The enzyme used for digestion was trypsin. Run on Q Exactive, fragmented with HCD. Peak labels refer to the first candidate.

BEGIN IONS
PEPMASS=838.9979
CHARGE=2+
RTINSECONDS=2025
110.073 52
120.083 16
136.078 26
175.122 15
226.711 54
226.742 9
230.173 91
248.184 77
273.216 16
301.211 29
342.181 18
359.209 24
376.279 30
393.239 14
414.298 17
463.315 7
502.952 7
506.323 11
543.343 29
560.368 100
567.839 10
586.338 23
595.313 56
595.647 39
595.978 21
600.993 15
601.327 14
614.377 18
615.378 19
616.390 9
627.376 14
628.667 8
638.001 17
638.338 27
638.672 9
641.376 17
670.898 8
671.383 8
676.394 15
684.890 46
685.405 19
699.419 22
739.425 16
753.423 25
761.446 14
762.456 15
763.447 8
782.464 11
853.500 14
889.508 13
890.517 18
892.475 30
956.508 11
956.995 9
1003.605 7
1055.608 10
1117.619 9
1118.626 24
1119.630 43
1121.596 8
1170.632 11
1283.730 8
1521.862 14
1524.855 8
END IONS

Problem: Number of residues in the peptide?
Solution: It has 11 residues.

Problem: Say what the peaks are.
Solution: 376.279 is y1, 463.315 is y2, 560.368 is y3, 567.839 is y8++, 301.211 is b1, 414.298 is b2, 543.343 is b3, 614.377 is b4, 761.446 is b5, 889.508 is b6, 1117.619 is b8, 273.216 is a1, 120.083 is imm(F), 230.173 is tag ion

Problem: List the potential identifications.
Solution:
1. [+229.1629]-ALEAFQLDPSK[+229.1629]	0.99